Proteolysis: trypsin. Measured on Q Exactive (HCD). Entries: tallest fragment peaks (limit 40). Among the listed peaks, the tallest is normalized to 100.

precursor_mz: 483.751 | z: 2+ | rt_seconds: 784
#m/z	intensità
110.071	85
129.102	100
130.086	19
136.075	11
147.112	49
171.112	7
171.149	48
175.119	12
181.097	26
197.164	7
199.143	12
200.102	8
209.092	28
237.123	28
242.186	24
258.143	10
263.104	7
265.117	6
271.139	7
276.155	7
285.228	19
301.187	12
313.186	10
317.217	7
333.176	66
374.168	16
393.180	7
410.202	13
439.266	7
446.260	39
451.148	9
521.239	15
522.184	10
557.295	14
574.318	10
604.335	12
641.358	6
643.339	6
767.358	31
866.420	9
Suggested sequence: KIC[Trioxidation]QLGEK
Confidence: tentative, 45%
Lower-ranked matches: KLC[Trioxidation]QLGEK [tentative, 45%]
I/L variants: identical fragment masses.
Observed mass: 965.487 Da
What each peak is (best match): 147.112 -> y1, 276.155 -> y2, 333.176 -> y3, 446.260 -> y4, 574.318 -> y5, 242.186 -> b2, 393.180 -> b3, 521.239 -> b4, 129.102 -> y1-H2O, 130.086 -> y1-NH3, 258.143 -> y2-H2O, 557.295 -> y5-NH3